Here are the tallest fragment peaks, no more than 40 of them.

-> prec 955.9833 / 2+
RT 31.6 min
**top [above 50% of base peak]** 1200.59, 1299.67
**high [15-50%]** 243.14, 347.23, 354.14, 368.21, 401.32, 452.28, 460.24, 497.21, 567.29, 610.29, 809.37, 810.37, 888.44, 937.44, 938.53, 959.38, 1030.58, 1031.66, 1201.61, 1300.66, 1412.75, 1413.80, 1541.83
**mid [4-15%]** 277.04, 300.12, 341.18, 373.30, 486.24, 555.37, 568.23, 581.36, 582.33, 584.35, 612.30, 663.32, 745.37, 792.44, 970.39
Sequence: GAQNGAIVGLAAGEEATPER (fairly confident)
Calculated monoisotopic mass: 1909.9494 Da
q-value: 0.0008
Precursor neutral mass: 1909.952 Da
Order not fixed by the main ion series: G1-A6, G9-L10, G13-T17, P18-R20
Labelled peaks: y3 = 401.32, y8 = 888.44, y9 = 959.38, y10 = 1030.58, y12 = 1200.59, y13 = 1299.67, y14 = 1412.75, b7 = 612.30, y5-H2O = 555.37, b4-NH3 = 354.14, a7 = 584.35, y10 isotope = 1031.66, y12 isotope = 1201.61, y13 isotope = 1300.66, y14 isotope = 1413.80

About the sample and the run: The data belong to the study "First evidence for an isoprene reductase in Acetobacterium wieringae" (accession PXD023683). Recorded for this sample: organism: enrichment culture (Acetobacterium wieringae and Comamonas sp.); material: cells; medium: H2/bicarbonate minimal medium; treatment: no isoprene; time: 10 days. Cleaved with trypsin. MS2 spectra: HCD, acquired on Orbitrap Fusion Lumos. MS2 resolution: low (0.5 m/z tolerance).